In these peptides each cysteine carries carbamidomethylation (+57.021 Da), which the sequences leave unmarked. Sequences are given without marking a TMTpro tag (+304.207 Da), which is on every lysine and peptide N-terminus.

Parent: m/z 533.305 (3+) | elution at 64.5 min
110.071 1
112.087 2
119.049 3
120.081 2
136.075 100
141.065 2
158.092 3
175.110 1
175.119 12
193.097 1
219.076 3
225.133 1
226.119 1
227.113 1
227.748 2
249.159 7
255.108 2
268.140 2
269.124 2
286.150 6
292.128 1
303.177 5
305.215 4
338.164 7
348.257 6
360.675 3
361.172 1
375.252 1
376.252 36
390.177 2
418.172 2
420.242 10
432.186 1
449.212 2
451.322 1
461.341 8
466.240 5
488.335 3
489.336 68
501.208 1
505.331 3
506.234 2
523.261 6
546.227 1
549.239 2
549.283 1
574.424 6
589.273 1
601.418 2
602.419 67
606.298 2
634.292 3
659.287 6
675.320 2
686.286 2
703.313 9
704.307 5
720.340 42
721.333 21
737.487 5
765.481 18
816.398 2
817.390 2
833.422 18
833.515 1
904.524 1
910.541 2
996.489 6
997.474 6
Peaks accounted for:
175.12	y1+ +R
303.18	y2+ +Q
466.24	y3+ +Y
523.26	y4+ +G
606.30	y5+ +T[-18.0106]
720.34	y6+ +N
360.68	y6++
833.42	y7+ +L
996.49	y8+ +Y
376.25	b1+ +A
489.34	b2+ +I
602.42	b3+ +L
765.48	b4+ +Y
158.09	y1-NH3+
286.15	y2-NH3+
449.21	y3-NH3+
506.23	y4-NH3+
589.27	y5-NH3+
703.31	y6-NH3+
816.40	y7-NH3+
348.26	a1+
461.34	a2+
574.42	a3+
737.49	a4+
141.07	T[-18.0106]G internal
255.11	NT[-18.0106]G internal
292.13	YQ internal
418.17	NT[-18.0106]GY internal
432.19	T[-18.0106]GYQ internal
112.09	R-NH3 immonium
136.08	Y immonium
305.22	tag ion
Likeliest peptide: AILYLNT[-18.0106]GYQR (90%)
Modified residues: dehydration on T7 | Calculated mass: 1596.8949 Da | Explained intensity: 80% | Cleavages seen: 10 of 10 | Organism: Bos taurus | Precursor neutral mass: 1596.893 Da | Stretches of unproven order: none

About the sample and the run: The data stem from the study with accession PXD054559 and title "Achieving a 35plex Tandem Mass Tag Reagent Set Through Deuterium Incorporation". The biological source of the sample is Homo sapiens. Experimental condition: material: cells. The digest was prepared with trypsin. Fragmentation = HCD.